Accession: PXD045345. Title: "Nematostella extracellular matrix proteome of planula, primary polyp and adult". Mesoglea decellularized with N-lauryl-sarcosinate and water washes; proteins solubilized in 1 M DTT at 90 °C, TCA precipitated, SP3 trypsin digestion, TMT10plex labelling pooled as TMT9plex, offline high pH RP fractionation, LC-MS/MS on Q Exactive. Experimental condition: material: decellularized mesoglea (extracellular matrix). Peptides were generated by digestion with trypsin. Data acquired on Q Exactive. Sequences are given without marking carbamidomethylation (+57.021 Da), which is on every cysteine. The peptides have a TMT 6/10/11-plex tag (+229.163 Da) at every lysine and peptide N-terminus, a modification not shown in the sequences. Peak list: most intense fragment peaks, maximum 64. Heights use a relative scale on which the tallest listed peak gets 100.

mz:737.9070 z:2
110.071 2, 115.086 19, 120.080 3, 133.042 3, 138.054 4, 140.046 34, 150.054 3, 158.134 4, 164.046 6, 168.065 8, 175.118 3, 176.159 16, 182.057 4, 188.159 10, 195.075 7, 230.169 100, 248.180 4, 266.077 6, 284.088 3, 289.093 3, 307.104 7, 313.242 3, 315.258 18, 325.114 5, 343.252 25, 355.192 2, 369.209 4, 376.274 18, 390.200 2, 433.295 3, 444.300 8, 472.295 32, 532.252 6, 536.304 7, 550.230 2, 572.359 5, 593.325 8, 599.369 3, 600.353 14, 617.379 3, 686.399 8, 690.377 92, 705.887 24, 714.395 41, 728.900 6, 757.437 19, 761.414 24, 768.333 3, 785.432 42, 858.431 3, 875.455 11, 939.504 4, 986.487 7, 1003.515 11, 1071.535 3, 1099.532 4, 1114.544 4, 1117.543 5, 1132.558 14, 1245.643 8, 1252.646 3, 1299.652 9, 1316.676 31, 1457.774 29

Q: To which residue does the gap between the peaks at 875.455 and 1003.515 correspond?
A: A residue mass of 128.059, that of glutamine (Q), matches the observed gap of 128.060.

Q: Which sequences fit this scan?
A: LEQNAPGCK (99%)

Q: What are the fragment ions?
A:
230.169  tag ion
690.377  y4
785.432  b5
714.395  b4
472.295  b2
343.252  b1
761.414  y5
757.437  a5
315.258  a1
376.274  y1
1132.558  y8
600.353  b3
1003.515  y7
875.455  y6
444.300  a2
593.325  y3
686.399  a4
986.487  y7-NH3
536.304  y2
728.900  prec-H2O^2+
572.359  a3
1099.532  b8
1114.544  y8-H2O
939.504  b7
133.042  imm. C(cam)
858.431  y6-NH3
1071.535  a8